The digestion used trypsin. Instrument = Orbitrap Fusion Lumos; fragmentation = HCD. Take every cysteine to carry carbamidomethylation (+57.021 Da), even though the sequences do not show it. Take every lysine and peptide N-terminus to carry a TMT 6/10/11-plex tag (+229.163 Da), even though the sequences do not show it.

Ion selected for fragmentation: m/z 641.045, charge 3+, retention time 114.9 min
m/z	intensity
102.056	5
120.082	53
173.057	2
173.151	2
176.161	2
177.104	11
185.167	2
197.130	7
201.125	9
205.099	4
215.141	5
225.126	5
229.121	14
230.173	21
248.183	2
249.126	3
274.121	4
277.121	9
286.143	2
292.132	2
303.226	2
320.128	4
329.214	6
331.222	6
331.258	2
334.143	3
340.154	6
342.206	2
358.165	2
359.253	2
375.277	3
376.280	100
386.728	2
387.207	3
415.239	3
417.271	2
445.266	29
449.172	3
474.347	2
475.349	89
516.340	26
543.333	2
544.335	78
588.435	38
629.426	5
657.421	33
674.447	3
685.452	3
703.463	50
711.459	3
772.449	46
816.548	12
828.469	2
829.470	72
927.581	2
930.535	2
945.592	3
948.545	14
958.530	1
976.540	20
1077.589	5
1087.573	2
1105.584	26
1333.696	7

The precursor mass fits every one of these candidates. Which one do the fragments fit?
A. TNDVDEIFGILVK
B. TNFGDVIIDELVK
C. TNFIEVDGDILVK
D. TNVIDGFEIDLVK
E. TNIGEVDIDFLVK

D - TNVIDGFEIDLVK. A count of matched b and y ions gives 6 for A, 8 for B, 9 for C, 15 for D and 6 for E.

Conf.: 0.99
Fragment annotation:
- Imm-E, 102.056
- Imm-F, 120.082
- int(DG), 173.057
- int(GF-CO), 177.104
- int(ID-CO), 201.125
- int(GF), 205.099
- int(ID), 229.121
- cleaved tag, 230.173
- int(FE-CO), 249.126
- int(FE), 277.121
- int(IDG), 286.143
- a1, 303.226
- int(DGF), 320.128
- b1, 331.222
- int(GFE), 334.143
- int(EID-H2O), 340.154
- int(IDL), 342.206
- int(EID), 358.165
- y1-NH3, 359.253
- y1, 376.280
- a2, 417.271
- b2, 445.266
- int(DGFE), 449.172
- y2, 475.349
- a3, 516.340
- b3, 544.335
- y3, 588.435
- a4, 629.426
- b4, 657.421
- y4-H2O, 685.452
- y4, 703.463
- b5, 772.449
- y5, 816.548
- b6, 829.470
- y6-H2O, 927.581
- y6, 945.592
- a7, 948.545
- b7-H2O, 958.530
- b7, 976.540
- a8, 1077.589
- b8-H2O, 1087.573
- b8, 1105.584
- b10, 1333.696